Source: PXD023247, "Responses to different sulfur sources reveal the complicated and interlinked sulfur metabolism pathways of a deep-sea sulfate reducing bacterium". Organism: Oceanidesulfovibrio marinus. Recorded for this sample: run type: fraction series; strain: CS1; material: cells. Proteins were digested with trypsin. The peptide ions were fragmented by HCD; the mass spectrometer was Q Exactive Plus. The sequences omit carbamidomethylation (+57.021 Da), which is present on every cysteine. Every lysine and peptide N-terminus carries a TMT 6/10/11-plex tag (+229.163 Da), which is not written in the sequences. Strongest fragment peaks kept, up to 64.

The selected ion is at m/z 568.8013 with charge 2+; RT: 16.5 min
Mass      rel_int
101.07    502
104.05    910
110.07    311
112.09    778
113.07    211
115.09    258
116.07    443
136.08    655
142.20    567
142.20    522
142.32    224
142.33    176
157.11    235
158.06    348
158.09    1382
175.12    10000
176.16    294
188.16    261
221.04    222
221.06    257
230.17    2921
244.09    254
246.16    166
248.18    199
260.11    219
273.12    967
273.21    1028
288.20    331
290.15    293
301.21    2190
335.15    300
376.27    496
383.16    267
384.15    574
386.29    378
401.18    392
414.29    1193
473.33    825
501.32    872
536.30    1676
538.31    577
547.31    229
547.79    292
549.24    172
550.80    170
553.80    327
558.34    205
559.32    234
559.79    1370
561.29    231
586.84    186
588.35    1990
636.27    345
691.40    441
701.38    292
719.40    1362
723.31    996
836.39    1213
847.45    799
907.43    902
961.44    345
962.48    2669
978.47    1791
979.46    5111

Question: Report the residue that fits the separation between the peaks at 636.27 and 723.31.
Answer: Delta = 87.04; match: serine (S) (residue mass 87.03).

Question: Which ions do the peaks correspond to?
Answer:
y1 175.12
whole tag 230.17
b7 962.48
b1 301.21
b4 588.35
y1-NH3 158.09
parent-H2O 2+ 559.79
b5 719.40
y7 836.39
b2 414.29
a1 273.21
y6 723.31
y2-NH3 273.12
imm(M) 104.05
b3 501.32
a3 473.33
b6 847.45
imm(R-NH3) 112.09
imm(Q) 101.07
a5 691.40
y3-NH3 401.18
a2 386.29
y5 636.27
y2 290.15
b5-H2O 701.38
int(QD) 244.09
y1-H2O 157.11
int(MQ) 260.11
y4 549.24

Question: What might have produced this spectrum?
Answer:
1. ALSSMQDR (0.99)

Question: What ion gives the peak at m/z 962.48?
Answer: For m/z 962.48, the assignment is b7: the first 7 residues (ALSSMQD), charge 1+.

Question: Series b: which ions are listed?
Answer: b1, b2, b3, b4, b5, b6 and b7.

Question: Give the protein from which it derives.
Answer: TraR/DksA family transcriptional regulator (E8L03_10905, A0ABX6NI46), residues 55 to 62 (shared; other genes: 1).